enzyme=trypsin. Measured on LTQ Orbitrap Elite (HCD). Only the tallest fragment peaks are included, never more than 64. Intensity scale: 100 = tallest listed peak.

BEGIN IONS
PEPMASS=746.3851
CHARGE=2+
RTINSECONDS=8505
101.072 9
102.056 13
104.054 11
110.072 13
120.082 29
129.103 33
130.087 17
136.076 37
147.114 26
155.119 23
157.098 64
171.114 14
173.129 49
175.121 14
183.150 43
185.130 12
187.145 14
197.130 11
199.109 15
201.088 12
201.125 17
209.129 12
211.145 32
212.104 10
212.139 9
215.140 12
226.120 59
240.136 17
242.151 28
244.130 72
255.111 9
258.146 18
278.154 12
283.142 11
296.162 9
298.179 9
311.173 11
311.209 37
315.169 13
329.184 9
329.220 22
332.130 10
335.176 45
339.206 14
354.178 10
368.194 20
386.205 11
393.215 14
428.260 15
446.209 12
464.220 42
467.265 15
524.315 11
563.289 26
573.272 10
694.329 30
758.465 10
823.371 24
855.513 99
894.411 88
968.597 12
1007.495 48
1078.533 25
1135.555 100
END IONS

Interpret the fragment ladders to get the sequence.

Precursor neutral mass is 1490.756 Da (m/z 746.3851, charge state 2+).

Series: y; read from: C-terminus; start: water plus a proton (19.018):
y1 147.114: +128.096 = K
y2 278.154: +131.040 = M
y3 335.176: +57.022 = G
y4 464.220: +129.044 = E
y5 563.289: +99.069 = V
y6 694.329: +131.040 = M
y7 823.371: +129.042 = E
y8 894.411: +71.040 = A
y9 1007.495: +113.084 = L/I
y10 1078.533: +71.038 = A
y11 1135.555: +57.022 = G
Last y ion to MH+: 356.21 = an unassigned stretch

For the b series, read from the N-terminus and start from a proton (1.007):
b? 157.098: +156.091 = a gap that may be R, or G + V (this step gives no order)
b? 244.130: +87.032 = S

Across the two ladders, b 244.130 to the complement of y 1135.555: 113.09 = L/I

Together the steps give [gap 156.091]SLGALAEMVEGMK, with each open stretch written as its mass. I and L are not distinguished.

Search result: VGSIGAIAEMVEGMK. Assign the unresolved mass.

156.091 Da is VG, whose residues add up to 156.090.
Whole peptide: calculated 1490.747 Da, measured 1490.756.

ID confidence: very strong, 99%
Annotated peaks:
- 147.114: y_1
- 278.154: y_2
- 335.176: y_3
- 464.220: y_4
- 563.289: y_5
- 694.329: y_6
- 823.371: y_7
- 894.411: y_8
- 1007.495: y_9
- 1078.533: y_10
- 1135.555: y_11
- 157.098: b_2
- 244.130: b_3
- 130.087: y_1-17
- 446.209: y_4-18
- 226.120: b_3-18
- 339.206: b_4-18
- 467.265: b_6-18
- 129.103: a_2
- 171.114: int. IG
- 173.129: int. SI-28
- 185.130: int. AI
- 201.088: int. AE
- 201.125: int. SI
- 240.136: int. GSI-18
- 242.151: int. IGA
- 258.146: int. GSI
- 315.169: int. GSIG
- 329.184: int. SIGA
- 332.130: int. AEM
- 102.056: imm(E)
- 104.054: imm(M)